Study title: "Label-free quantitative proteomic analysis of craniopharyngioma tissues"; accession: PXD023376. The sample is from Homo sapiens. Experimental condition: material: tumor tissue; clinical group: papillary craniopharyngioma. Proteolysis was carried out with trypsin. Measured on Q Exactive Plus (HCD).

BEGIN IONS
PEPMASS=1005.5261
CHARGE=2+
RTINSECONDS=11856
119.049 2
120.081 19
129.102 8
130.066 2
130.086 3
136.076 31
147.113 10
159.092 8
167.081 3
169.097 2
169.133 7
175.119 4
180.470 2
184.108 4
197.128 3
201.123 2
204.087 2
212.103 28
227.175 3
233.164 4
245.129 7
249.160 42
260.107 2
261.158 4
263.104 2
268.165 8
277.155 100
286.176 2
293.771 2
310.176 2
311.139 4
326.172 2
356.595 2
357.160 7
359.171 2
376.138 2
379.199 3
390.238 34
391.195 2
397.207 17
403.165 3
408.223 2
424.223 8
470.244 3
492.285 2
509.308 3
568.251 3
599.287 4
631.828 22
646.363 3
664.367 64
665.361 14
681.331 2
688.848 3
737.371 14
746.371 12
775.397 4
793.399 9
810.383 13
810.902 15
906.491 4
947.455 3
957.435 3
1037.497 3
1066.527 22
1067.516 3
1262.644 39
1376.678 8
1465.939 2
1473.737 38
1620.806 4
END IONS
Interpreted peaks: 120.081 -> imm(F), 129.102 -> y(1)-H2O, 130.086 -> y(1)-NH3, 136.076 -> imm(Y), 147.113 -> y(1), 169.133 -> int. PV-CO, 184.108 -> int. PN-CO, 197.128 -> int. PV, 201.123 -> int. IS, 212.103 -> int. PN, 227.175 -> int. LI, 233.164 -> int. IF-CO, 245.129 -> int. FP, 249.160 -> a(2), 260.107 -> int. VC(+57.02), 261.158 -> int. IF, 268.165 -> int. PGI, 277.155 -> b(2), 310.176 -> y(2), 357.160 -> int. PVC(+57.02), 359.171 -> int. FPN, 379.199 -> y(3)-H2O, 390.238 -> b(3), 397.207 -> y(3), 403.165 -> int. C(+57.02)LE, 408.223 -> int. PNPV, 470.244 -> int. PVC(+57.02)L, 492.285 -> y(4)-H2O, 568.251 -> int. PNPVC(+57.02), 599.287 -> int. PVC(+57.02)LE, 631.828 -> y(11)++, 664.367 -> y(6), 688.848 -> y(12)++, 737.371 -> y(13)++, 775.397 -> y(7)-H2O, 793.399 -> y(7), 810.902 -> y(14)++, 906.491 -> y(8), 1066.527 -> y(9), 1262.644 -> y(11), 1376.678 -> y(12), 1473.737 -> y(13), 1620.806 -> y(14)
Proposed sequence: YLIFPNPVC(+57.02)LEPGISYK, probability 0.99
Modified residues: carbamidomethylation on C9 | Mass error: +2.2 ppm | Matched intensity: 84% | Bond coverage: 12 of 16 | Protein's organism: Homo sapiens | Residues the ladder does not order: Y1-L2, P7-V8, P12-I14